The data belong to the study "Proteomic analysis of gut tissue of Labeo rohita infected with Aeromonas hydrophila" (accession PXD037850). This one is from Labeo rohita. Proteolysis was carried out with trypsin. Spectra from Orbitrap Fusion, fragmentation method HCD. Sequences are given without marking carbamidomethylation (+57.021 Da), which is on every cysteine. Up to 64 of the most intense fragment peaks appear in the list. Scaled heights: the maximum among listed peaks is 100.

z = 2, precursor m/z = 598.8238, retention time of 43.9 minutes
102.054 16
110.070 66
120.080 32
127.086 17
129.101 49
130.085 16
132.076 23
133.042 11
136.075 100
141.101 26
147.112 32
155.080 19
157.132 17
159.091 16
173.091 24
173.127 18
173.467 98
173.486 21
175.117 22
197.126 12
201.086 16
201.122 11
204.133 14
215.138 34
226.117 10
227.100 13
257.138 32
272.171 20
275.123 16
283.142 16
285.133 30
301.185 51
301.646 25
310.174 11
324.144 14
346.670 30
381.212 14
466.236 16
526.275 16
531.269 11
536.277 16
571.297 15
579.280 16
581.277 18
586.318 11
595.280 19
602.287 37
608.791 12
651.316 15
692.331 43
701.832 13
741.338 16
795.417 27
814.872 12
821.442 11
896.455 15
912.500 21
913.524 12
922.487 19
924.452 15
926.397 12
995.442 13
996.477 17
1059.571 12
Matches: {"HFLQIQEPGK": 0.99}
Formula: C55H85N15O15 | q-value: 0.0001 | Source protein: Glycoprotein hormones alpha chain (ROHU_006171, A0A498MS17) | Location: 521-530 | Taxon: Labeo rohita | Precursor neutral mass: 1195.633 Da
Peak assignments: 102.054 imm. E; 110.070 imm. H; 120.080 imm. F; 129.101 y1-H2O; 130.085 y1-NH3; 147.112 y1; 204.133 y2; 257.138 a2; 285.133 b2; 301.185 y3; 526.275 b4; 896.455 b7; 912.500 y8; 1059.571 y9